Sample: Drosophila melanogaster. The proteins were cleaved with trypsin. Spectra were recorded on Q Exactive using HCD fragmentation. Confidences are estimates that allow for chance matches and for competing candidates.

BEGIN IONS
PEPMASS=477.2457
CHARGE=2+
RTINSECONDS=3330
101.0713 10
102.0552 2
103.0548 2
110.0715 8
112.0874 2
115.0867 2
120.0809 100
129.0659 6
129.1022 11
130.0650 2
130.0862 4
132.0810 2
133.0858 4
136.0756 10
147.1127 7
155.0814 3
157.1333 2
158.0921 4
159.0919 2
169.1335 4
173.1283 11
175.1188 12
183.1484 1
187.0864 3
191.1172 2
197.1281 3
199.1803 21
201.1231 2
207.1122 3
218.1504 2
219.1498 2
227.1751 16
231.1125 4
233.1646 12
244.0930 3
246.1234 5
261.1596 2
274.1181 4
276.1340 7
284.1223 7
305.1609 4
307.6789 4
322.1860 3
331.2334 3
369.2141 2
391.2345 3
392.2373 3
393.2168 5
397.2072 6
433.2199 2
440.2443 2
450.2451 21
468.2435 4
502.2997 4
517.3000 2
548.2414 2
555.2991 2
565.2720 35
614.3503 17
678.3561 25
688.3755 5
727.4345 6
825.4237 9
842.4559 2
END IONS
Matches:
* GAFLDQFR (99%)
PTMs: none
Theoretical neutral mass: 952.4767 Da
Precursor mass error: +0.2 ppm
Intensity explained: 55%
Cleavages seen: 6 of 7
Protein's organism: Drosophila melanogaster
Order not fixed by the main ion series: G1-A2
Fragment ions: 120.0809 = immonium F, 565.2720 = y4, 678.3561 = y5, 450.2451 = y3, 233.1646 = internal FL-28, 175.1188 = y1, 101.0713 = a2, 825.4237 = y6, 276.1340 = b3, 129.0659 = b2, 158.0921 = y1-17, 305.1609 = y2-17, 468.2435 = precursor-18^2, 322.1860 = y2, 244.0930 = internal DQ, 261.1596 = internal FL, 433.2199 = y3-17, 548.2414 = y4-17, 112.0874 = immonium R-17